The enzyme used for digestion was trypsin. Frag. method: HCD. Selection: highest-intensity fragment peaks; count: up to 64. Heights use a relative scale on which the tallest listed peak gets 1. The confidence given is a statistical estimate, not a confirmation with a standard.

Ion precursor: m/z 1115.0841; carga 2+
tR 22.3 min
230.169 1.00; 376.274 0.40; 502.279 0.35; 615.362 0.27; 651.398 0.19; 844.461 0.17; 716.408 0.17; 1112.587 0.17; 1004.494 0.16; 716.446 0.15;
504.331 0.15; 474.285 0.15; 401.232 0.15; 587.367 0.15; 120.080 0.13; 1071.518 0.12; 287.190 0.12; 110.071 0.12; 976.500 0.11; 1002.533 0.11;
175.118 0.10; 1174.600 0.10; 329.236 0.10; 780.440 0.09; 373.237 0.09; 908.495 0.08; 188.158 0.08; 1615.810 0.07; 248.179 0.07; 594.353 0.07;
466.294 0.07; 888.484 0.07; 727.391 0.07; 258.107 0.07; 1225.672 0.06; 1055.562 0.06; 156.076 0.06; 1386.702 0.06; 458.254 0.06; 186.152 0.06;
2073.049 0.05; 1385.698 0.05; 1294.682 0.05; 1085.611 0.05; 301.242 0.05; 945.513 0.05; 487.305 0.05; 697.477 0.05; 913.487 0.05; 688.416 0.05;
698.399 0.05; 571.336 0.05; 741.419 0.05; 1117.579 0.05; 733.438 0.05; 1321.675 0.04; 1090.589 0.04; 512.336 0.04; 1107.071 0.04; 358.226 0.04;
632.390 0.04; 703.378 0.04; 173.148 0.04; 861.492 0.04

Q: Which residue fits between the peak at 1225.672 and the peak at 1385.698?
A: The interval measures 160.026 and matches cysteine (C) with carbamidomethylation, residue mass 160.031.

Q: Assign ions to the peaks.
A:
376.274 y1
504.331 y2
651.398 y3
780.440 y4
908.495 y5
1055.562 y6
1112.587 y7
1225.672 y8
1385.698 y9
287.190 b1
401.232 b2
502.279 b3
615.362 b4
716.408 b5
844.461 b6
1004.494 b7
1117.579 b8
1174.600 b9
1321.675 b10
487.305 y2-NH3
698.399 b5-H2O
373.237 a2
474.285 a3
587.367 a4
688.416 a5
976.500 a7
258.107 int. QE
120.080 immonium F
230.169 tag ion
1386.702 y9 M+1

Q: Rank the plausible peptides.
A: (+229.16)-GNTLTQC(+57.02)LGFQEFQK(+229.16) (99%)

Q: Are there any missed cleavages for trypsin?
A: The peptide contains none.

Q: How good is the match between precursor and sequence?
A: A theoretical m/z of 1115.0905 puts the error at -5.8 ppm.

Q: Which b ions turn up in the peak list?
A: b1, b2, b3, b4, b5, b6, b7, b8, b9 and b10.